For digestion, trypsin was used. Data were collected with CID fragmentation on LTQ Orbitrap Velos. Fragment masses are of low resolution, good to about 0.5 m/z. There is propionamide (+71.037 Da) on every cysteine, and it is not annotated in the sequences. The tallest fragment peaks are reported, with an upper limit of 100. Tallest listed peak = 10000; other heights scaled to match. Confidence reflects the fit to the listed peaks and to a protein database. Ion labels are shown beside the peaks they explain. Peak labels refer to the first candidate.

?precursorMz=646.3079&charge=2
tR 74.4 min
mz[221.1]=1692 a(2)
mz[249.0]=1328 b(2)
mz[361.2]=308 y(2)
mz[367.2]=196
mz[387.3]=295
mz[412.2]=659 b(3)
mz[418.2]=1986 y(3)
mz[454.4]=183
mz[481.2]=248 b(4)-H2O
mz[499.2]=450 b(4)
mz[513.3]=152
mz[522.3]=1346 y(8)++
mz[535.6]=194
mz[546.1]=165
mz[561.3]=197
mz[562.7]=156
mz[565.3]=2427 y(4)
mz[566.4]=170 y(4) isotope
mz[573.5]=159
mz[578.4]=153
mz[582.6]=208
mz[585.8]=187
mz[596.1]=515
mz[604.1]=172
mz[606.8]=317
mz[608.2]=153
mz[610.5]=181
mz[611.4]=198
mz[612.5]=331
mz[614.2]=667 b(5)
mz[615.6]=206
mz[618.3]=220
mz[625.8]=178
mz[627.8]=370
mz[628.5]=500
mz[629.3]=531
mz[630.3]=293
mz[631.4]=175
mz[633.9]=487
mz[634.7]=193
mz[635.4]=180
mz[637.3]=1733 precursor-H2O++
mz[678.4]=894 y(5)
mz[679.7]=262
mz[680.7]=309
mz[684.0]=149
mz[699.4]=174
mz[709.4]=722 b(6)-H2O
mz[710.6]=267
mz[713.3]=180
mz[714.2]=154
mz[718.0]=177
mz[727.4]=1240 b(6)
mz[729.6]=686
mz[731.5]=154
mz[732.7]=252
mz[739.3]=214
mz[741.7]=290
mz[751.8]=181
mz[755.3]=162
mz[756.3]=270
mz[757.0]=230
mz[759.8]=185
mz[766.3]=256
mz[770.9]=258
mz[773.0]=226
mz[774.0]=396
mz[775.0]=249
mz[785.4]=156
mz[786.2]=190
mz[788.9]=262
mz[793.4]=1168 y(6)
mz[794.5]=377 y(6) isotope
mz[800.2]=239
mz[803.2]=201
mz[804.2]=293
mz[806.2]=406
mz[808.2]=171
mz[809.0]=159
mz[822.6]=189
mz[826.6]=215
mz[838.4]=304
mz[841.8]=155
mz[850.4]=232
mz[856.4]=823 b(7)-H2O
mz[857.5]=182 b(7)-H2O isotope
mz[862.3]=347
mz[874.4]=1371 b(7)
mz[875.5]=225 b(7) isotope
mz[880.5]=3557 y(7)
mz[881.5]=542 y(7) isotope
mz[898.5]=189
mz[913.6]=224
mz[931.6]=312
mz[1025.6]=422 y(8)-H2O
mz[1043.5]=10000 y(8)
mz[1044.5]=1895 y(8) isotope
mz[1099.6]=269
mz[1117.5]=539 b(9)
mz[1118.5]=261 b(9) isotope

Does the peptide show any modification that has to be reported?
Modifications to report: none.

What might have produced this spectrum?
TFYSDLFGWR
Confidence: almost certain

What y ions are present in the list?
y2, y3, y4, y5, y6, y7 and y8.

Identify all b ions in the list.
b2, b3, b4, b5, b6, b7 and b9.

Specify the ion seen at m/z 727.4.
Ion b(6) is the peak at m/z 727.4: the first 6 residues (TFYSDL), charge 1+.